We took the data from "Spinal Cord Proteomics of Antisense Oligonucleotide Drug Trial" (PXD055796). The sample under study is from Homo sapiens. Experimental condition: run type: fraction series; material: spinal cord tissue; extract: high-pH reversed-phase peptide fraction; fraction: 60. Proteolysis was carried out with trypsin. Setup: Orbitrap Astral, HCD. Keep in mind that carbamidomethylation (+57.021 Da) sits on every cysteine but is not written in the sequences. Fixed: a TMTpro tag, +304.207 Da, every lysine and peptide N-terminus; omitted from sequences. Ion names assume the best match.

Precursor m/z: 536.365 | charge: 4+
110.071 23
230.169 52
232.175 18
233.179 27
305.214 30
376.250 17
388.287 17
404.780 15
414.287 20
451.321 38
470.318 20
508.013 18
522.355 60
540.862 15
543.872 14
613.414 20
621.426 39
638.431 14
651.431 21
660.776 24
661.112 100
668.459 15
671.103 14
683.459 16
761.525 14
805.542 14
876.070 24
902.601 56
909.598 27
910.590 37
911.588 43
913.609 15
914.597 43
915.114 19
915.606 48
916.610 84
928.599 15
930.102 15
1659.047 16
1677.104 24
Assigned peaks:
y1 451.321
y2 522.355
y3 621.426
y5 805.542
y6 902.601
b1 376.250
b2++ 404.780
b3+++ 414.287
b5+++ 470.318
b6++ 761.525
b6+++ 508.013
intact tag 305.214
Match: AKKPALVAK
ID confidence: 0.99
PTMs: only the fixed ones | Elemental formula: C75[13C]28H180N16[15N]8O22 | Matched intensity: 30% | Backbone bonds with an ion: 8 of 8 | Neutral mass: 2141.431 Da | Stretches of unproven order: none